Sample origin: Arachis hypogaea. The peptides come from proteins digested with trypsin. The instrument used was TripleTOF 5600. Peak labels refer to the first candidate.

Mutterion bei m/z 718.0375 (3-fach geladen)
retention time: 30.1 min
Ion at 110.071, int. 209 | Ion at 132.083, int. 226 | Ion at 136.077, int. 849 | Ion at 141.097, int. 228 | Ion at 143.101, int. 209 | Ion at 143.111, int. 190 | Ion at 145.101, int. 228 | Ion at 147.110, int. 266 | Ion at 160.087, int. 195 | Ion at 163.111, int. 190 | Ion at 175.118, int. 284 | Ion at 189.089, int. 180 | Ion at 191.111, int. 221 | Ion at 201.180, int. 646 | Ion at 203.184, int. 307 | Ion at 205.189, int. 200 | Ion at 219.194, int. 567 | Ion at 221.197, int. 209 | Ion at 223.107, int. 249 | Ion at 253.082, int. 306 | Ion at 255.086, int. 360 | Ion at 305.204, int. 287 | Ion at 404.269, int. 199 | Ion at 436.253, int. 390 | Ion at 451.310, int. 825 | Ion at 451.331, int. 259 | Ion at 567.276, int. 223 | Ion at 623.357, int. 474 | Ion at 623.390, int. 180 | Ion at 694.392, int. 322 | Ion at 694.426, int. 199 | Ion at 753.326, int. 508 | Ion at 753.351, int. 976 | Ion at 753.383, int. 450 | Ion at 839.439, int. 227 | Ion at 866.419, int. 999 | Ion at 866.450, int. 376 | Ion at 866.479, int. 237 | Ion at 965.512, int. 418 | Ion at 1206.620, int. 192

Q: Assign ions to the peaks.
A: Imm-Y (136.08), b(1) (436.25), y(1) (451.31), y(3) (623.36), y(4) (694.39), b(4) (753.35), b(5) (866.45), b(6) (965.51), b(9)-H2O (1206.62)

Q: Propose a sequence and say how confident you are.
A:
1. [+304.2054]-MMEGIVATSYAAGDK[+304.2054] | 0.99

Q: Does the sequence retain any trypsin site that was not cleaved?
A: Zero missed sites.